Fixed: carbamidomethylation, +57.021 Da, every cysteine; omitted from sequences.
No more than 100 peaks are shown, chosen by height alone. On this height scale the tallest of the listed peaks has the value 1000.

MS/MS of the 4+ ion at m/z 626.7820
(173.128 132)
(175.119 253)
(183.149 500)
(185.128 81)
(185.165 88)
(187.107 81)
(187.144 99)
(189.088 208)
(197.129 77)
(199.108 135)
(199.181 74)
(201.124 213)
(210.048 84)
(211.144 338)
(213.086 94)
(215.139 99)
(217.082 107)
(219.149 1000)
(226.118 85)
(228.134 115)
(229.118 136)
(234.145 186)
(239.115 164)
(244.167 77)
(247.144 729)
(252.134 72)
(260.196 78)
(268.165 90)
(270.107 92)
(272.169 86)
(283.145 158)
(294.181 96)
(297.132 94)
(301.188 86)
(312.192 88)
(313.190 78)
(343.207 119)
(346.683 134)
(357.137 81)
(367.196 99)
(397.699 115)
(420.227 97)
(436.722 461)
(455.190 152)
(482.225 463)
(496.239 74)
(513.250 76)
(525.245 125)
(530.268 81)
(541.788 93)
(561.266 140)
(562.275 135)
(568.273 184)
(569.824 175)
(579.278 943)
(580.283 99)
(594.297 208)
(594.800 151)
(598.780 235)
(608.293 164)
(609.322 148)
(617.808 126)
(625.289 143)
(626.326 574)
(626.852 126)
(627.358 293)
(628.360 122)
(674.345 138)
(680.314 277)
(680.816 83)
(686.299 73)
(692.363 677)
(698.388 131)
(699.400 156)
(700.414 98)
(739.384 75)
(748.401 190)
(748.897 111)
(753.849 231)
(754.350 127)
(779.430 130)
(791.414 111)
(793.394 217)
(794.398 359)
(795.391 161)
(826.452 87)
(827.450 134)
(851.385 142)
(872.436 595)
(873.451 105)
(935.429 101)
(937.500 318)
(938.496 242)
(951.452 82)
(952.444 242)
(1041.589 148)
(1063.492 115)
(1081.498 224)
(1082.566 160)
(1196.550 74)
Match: SETHIGPEM[Oxidation]FYFNERDEATSK
Confidence: 90%
Runners-up: n/a
Elemental formula: C108H158N28O39S; Calculated monoisotopic mass: 2503.0962 Da; Explained intensity: 13%; Bond coverage: 10 of 20; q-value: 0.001; Source protein: Mannosyl-oligosaccharide 1,2-alpha-mannosidase mans-2 (mans-2, Q18788); Protein's organism: Caenorhabditis elegans; Precursor neutral mass: 2503.099 Da
Labelled peaks: 189.088 = a2; 217.082 = b2; 234.145 = y2; 455.190 = b4; 525.245 = y9++; 568.273 = b5; 598.780 = y10++; 680.314 = y11++; 680.816 = y11++ M+1; 753.849 = y12++; 754.350 = y12++ M+1; 851.385 = b8; 935.429 = y8; 1081.498 = b10-CH4SO; 1196.550 = y10

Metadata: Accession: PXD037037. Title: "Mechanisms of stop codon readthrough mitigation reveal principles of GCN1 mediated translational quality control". The study covers Caenorhabditis elegans and Homo sapiens. Cleaved with trypsin. Spectra from Q Exactive HF, fragmentation method HCD.